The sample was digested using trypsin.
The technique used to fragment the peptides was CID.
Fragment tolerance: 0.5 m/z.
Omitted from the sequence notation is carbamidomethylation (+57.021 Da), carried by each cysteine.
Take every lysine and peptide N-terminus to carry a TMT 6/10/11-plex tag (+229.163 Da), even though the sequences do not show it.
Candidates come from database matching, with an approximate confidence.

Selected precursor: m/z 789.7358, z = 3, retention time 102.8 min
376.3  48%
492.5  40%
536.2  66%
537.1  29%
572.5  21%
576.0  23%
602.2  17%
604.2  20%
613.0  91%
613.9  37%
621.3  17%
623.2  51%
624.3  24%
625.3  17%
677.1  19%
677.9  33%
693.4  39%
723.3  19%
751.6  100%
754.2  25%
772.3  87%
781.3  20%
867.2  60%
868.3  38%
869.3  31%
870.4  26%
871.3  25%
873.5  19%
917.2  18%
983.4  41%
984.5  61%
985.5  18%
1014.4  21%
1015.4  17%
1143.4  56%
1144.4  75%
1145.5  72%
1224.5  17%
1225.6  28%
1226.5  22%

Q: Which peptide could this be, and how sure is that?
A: FAQFFLCPLFDESCK
Estimated probability: 0.99

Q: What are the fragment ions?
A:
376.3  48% y1
492.5  40% unassigned
536.2  66% y2
537.1  29% y2 M+1
572.5  21% b7^2+
576.0  23% unassigned
602.2  17% unassigned
604.2  20% y8-NH3^2+ or y8-H2O^2+
613.0  91% y8^2+
613.9  37% unassigned
621.3  17% b8^2+
623.2  51% y3
624.3  24% y3 M+1
625.3  17% unassigned
677.1  19% unassigned
677.9  33% b9^2+
693.4  39% unassigned
723.3  19% b4
751.6  100% unassigned
754.2  25% unassigned
772.3  87% unassigned
781.3  20% unassigned
867.2  60% y5
868.3  38% y5 M+1
869.3  31% unassigned
870.4  26% unassigned
871.3  25% unassigned
873.5  19% unassigned
917.2  18% unassigned
983.4  41% b6
984.5  61% unassigned
985.5  18% unassigned
1014.4  21% y6
1015.4  17% unassigned
1143.4  56% b7
1144.4  75% unassigned
1145.5  72% unassigned
1224.5  17% y8
1225.6  28% unassigned
1226.5  22% unassigned

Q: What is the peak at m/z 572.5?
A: m/z: 572.5 | Ion: b7^2+ | Description: the first 7 residues (FAQFFLC), charge 2+

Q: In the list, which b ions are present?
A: b4, b6, b7, b8 and b9.

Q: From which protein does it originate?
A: Insulin-degrading enzyme (IDE, P14735), residues 165 to 179.